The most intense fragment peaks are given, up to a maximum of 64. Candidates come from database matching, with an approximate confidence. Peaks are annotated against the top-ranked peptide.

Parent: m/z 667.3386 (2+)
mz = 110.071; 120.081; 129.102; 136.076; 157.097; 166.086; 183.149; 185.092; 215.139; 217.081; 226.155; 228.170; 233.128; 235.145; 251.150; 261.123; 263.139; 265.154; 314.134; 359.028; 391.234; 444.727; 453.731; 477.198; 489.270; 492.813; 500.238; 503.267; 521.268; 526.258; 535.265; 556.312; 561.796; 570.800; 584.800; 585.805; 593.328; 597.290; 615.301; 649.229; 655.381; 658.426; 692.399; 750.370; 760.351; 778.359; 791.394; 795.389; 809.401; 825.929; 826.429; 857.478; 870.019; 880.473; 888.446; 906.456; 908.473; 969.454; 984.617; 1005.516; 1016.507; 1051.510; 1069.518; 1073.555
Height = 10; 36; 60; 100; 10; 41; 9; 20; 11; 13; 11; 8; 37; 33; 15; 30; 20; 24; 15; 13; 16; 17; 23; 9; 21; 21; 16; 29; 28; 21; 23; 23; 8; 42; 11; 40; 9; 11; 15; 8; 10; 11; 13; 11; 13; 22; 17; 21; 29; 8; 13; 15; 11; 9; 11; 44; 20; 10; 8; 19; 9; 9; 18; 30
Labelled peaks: 120.08 is imm. F, 136.08 is imm. Y, 157.10 is internal-PS-CO, 166.09 is y1, 185.09 is internal-PS, 217.08 is internal-SE, 228.17 is internal-VK, 233.13 is a2, 235.15 is internal-YV-CO, 261.12 is b2, 263.14 is internal-YV, 265.15 is y2, 314.13 is internal-PSE, 391.23 is internal-VKY, 444.73 is b8-H2O++, 453.73 is b8++, 477.20 is b4, 526.26 is b9-H2O++, 535.27 is b9++, 556.31 is y4, 584.80 is b10++, 585.81 is y10++, 615.30 is internal-PSETTV, 655.38 is y5, 750.37 is a7, 760.35 is b7-H2O, 778.36 is b7, 857.48 is y7, 888.45 is b8-H2O, 906.46 is b8, 1051.51 is b9-H2O, 1069.52 is b9, 1073.56 is y9
Candidate: YPSETTVKYVF, 99%
Molecular formula: C64H92N12O19
Calculated mass: 1332.6602 Da
Matched intensity: 60%
Bond coverage: 8 of 10
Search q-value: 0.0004
Protein match: Laminin subunit gamma-1 (LAMC1, P11047)
Location: 615-625
Protein's organism: Homo sapiens
Measured neutral mass: 1332.663 Da

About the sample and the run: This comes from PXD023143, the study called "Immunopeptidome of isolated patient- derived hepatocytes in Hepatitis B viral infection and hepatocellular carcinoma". The sample was prepared from Homo sapiens. Sample details: extract: HLA-I bound peptides (immunoprecipitation). Undigested sample; no protease applied. Measured on Orbitrap Fusion Lumos (HCD).